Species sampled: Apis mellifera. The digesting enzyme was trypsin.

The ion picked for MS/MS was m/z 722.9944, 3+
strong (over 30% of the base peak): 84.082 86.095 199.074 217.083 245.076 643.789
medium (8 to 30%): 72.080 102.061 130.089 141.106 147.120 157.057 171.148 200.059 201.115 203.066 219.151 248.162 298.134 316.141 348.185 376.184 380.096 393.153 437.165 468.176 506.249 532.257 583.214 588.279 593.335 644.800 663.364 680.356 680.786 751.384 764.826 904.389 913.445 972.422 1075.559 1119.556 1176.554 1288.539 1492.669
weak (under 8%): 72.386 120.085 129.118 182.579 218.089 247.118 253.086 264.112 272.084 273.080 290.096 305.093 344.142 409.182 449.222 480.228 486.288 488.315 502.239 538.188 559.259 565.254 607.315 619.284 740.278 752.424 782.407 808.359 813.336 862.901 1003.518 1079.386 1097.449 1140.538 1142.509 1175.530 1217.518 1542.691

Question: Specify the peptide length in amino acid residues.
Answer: Residues: 20.

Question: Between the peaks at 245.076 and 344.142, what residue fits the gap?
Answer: The gap amounts to 99.066; the matching residue is valine (V) at residue mass 99.068.

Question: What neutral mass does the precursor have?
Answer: It comes to 2165.961 Da, via (m/z − 1.00728) × 3.

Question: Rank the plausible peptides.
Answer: DEVVSSDFIGDDHASIFDAK
Assignment confidence: almost certain, 99%

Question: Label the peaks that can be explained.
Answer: 72.080 immonium V, 84.082 immonium K-NH3, 86.095 immonium L/I, 130.089 y1-NH3, 201.115 y2-NH3, 217.083 a2, 218.089 a2 iso1, 245.076 b2, 272.084 int(SSD-H2O), 290.096 int(SSD), 316.141 a3, 344.142 b3, 348.185 int(SIF), 376.184 int(DFI), 437.165 int(SSDF), 480.228 y4, 502.239 y9++, 588.279 y11++, 593.335 y5, 644.800 y12++, 680.356 y6, 751.384 y7, 862.901 y16++, 1003.518 y9, 1175.530 y11

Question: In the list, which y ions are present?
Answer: y4, y5, y6, y7, y9, y11, y12 and y16.

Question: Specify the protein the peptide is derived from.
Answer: Glyceraldehyde-3-phosphate dehydrogenase (410122, A0A088AHC8), residues 276 to 295.

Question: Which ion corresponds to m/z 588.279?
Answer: m/z: 588.279 | Ion: y11++ | Description: the last 11 residues (GDDHASIFDAK), charge 2+

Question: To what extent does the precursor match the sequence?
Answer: The error is -6.4 ppm relative to the theoretical m/z of 722.9990.